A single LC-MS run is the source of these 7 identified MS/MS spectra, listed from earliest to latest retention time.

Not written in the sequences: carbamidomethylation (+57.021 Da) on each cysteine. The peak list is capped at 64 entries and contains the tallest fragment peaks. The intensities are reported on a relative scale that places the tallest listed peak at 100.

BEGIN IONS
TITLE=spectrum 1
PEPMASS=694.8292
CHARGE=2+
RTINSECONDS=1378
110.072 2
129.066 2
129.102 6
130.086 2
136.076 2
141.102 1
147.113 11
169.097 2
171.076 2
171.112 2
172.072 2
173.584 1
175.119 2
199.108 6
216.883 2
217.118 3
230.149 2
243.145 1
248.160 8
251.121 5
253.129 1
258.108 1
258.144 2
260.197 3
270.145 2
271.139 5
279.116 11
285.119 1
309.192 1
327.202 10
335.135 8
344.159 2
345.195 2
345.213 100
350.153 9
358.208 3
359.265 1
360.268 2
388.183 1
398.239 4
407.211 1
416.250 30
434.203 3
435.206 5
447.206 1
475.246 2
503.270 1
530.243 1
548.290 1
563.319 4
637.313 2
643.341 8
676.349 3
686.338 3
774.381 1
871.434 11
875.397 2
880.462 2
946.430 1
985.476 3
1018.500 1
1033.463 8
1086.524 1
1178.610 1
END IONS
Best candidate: GASSTNPMPTSPNK, 0.90
Modifications: none
Share of listed intensity explained: 16%
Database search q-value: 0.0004
Protein: Atp-dependent metallopeptidase hfl (A0A0F7STH1)
Assignments: b2+ = 129.066 | y1-H2O+ = 129.102 | y1-NH3+ = 130.086 | y1+ = 147.113 | y2-H2O+ = 243.145 | b4-H2O+ = 285.119 | y3+ = 358.208 | y6+ = 643.341 | y7+ = 774.381 | y8+ = 871.434 | y9+ = 985.476 | y10+ = 1086.524

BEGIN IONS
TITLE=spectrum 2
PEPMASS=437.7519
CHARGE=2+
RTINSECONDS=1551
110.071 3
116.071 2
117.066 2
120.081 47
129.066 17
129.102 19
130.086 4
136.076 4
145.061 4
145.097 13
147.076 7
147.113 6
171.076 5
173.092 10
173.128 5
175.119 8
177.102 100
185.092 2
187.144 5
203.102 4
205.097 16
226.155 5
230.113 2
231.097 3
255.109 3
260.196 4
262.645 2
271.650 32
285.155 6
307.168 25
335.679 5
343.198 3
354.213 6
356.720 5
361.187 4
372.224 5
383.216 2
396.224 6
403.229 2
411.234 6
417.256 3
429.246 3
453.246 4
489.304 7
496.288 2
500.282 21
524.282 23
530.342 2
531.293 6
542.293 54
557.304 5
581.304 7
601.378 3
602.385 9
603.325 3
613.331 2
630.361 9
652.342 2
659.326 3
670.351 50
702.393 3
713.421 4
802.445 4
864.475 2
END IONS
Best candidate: GSQLTQLK, 0.90
Modifications: none
Share of listed intensity explained: 10%
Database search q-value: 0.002
Protein: Nucleolar protein involved in 40S ribosome biogenesis (A0A0F7SI16)
Assignments: a2+ = 117.066 | y1-H2O+ = 129.102 | y1-NH3+ = 130.086 | b2+ = 145.061 | y1+ = 147.113 | b3-H2O+ = 255.109 | y2+ = 260.196 | y6-H2O++ = 356.720 | y4+ = 489.304 | y5+ = 602.385 | y6-NH3+ = 713.421

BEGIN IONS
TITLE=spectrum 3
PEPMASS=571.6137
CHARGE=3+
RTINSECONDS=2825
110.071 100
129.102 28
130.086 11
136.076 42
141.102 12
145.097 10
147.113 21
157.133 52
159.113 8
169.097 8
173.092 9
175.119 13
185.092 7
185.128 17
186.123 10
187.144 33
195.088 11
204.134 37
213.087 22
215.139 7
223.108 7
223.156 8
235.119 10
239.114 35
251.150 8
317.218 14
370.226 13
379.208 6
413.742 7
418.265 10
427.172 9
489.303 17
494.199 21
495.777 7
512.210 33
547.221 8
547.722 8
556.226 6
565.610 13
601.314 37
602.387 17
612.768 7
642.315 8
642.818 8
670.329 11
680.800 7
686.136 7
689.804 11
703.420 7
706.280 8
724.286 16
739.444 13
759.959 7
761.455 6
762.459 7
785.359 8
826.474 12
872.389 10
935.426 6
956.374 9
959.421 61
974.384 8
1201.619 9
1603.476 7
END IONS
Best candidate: HTASDPDYSHLATLGK, 0.99
Modifications: none
Share of listed intensity explained: 76%
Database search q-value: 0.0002
Protein: Oxysterol-binding protein (A0A0F7SVL9)
Assignments: imm H = 110.071 | y1-H2O+ = 129.102 | y1-NH3+ = 130.086 | imm Y = 136.076 | internal-TA-CO = 145.097 | y1+ = 147.113 | internal-LA-CO = 157.133 | y3++ = 159.113 | internal-TA = 173.092 | internal-DP-CO = 185.092 | internal-LA = 185.128 | y2-H2O+ = 186.123 | internal-TL-CO = 187.144 | y2+ = 204.134 | internal-DP = 213.087 | internal-TL = 215.139 | internal-HL-CO = 223.156 | b2+ = 239.114 | internal-HL = 251.150 | y3+ = 317.218 | y7++ = 370.226 | y8++ = 413.742 | y4+ = 418.265 | y5+ = 489.303 | b5-H2O+ = 494.199 | b5+ = 512.210 | b10-H2O++ = 547.221 | b10-H2O++ 13C = 547.722 | b10++ = 556.226 | p-H2O+++ = 565.610 | y11++ = 601.314 | y6+ = 602.387 | b11++ = 612.768 | b13-H2O++ = 689.804 | b7-H2O+ = 706.280 | b7+ = 724.286 | y7+ = 739.444 | y8+ = 826.474 | b9-H2O+ = 956.374 | b9+ = 974.384 | y11+ = 1201.619

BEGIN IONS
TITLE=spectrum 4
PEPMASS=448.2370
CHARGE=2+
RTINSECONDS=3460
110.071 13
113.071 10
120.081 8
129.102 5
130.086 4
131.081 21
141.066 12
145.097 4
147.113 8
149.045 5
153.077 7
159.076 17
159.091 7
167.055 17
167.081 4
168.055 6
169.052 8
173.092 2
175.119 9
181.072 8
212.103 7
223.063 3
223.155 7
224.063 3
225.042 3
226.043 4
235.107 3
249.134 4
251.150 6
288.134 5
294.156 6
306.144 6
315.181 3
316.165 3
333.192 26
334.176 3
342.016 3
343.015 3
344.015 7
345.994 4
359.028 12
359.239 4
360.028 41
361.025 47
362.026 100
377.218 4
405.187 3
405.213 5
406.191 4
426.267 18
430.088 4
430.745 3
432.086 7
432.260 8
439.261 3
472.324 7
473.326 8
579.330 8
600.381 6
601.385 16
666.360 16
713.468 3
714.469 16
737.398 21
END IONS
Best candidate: GTASFVWK, 0.99
Modifications: none
Share of listed intensity explained: 30%
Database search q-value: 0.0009
Protein: Uncharacterized conserved protein (A0A0F7SWR4)
Assignments: imm F = 120.081 | y1-H2O+ = 129.102 | y1-NH3+ = 130.086 | a2+ = 131.081 | b2-H2O+ = 141.066 | y1+ = 147.113 | b2+ = 159.076 | imm W = 159.091 | b3-H2O+ = 212.103 | internal-ASF-H2O = 288.134 | internal-ASF = 306.144 | y2-H2O+ = 315.181 | y2-NH3+ = 316.165 | y2+ = 333.192 | internal-SFV = 334.176 | internal-ASFV = 405.213 | y3+ = 432.260 | y4+ = 579.330 | y5+ = 666.360 | y6+ = 737.398

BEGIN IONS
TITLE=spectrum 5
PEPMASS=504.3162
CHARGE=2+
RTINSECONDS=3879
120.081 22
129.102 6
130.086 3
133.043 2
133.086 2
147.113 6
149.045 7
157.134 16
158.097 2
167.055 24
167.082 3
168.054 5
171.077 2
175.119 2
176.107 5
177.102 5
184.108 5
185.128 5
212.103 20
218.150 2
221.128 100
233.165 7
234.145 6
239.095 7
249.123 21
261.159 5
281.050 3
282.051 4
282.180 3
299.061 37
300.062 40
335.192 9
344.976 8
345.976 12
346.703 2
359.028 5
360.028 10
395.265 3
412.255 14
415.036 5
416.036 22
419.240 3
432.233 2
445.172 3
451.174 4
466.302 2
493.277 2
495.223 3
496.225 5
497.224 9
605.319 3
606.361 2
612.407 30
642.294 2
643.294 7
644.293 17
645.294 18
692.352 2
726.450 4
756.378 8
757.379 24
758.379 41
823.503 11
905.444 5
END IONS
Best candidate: AIPNPALLAK, 0.90
Modifications: none
Share of listed intensity explained: 15%
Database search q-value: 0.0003
Protein: Mbf1-domain-containing protein (A0A0F7SQ58)
Assignments: y1-H2O+ = 129.102 | y1-NH3+ = 130.086 | y1+ = 147.113 | a2+ = 157.134 | b2+ = 185.128 | y2+ = 218.150 | b3+ = 282.180 | y8++ = 412.255 | b5+ = 493.277 | y6+ = 612.407 | y7+ = 726.450 | y8+ = 823.503

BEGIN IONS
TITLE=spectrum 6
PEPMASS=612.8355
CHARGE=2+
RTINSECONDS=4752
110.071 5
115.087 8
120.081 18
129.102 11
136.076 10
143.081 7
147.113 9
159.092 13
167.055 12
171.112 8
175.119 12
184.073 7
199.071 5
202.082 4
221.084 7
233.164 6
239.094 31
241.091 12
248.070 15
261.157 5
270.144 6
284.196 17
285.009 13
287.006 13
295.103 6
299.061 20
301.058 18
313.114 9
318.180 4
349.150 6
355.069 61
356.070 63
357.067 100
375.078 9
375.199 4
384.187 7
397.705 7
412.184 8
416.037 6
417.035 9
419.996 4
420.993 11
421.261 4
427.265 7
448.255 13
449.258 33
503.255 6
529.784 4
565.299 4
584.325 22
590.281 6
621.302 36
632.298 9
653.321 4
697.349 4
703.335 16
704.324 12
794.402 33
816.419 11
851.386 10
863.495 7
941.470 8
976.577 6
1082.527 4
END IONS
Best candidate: IGLFPSSYVNK, 0.90
Modifications: none
Share of listed intensity explained: 15%
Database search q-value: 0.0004
Protein: Adaptor protein GRB2, contains SH2 and SH3 domains (A0A0F7SRV4)
Assignments: imm F = 120.081 | y1-H2O+ = 129.102 | imm Y = 136.076 | y1+ = 147.113 | b2+ = 171.112 | y2+ = 261.157 | b3+ = 284.196 | y7++ = 397.705 | y6+ = 697.349 | y7+ = 794.402 | y8+ = 941.470

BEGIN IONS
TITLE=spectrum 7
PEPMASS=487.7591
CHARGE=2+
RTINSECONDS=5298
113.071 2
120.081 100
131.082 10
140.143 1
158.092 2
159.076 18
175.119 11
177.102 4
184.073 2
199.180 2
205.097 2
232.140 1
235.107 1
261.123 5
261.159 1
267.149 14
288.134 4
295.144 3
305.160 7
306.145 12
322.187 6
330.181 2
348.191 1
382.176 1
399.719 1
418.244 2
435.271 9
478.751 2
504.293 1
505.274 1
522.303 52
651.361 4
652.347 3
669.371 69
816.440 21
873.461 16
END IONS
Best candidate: TGFFSLFR, 0.99
Modifications: none
Share of listed intensity explained: 97%
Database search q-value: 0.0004
Protein: Tuberin-Rap/ran-GTPase-activating protein (A0A0F7SYF7)
Assignments: imm F = 120.081 | a2+ = 131.082 | y1-NH3+ = 158.092 | b2+ = 159.076 | y1+ = 175.119 | internal-GF-CO = 177.102 | internal-GF = 205.097 | internal-FS = 235.107 | internal-LF = 261.159 | internal-FF-CO = 267.149 | b3-H2O+ = 288.134 | internal-FF = 295.144 | y2-NH3+ = 305.160 | b3+ = 306.145 | y2+ = 322.187 | internal-FSL-H2O = 330.181 | internal-FSL = 348.191 | internal-FFS = 382.176 | y6-H2O++ = 399.719 | y3-NH3+ = 418.244 | y3+ = 435.271 | p-H2O++ = 478.751 | y4-H2O+ = 504.293 | y4-NH3+ = 505.274 | y4+ = 522.303 | y5-H2O+ = 651.361 | y5-NH3+ = 652.347 | y5+ = 669.371 | y6+ = 816.440 | y7+ = 873.461

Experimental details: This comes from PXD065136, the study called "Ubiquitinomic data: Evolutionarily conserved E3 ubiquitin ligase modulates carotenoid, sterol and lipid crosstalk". The sample derives from Phaffia rhodozyma. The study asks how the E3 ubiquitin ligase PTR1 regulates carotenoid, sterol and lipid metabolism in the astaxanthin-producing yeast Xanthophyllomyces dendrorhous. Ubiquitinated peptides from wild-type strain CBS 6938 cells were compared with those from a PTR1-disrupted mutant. Conditions of this sample: strain: CBS 6938; material: cells; time: 12 h culture; extract: K-ε-GG ubiquitin remnant peptide enrichment. The sample was digested using trypsin. Tandem mass spectra were obtained on Q Exactive HF-X by means of HCD fragmentation.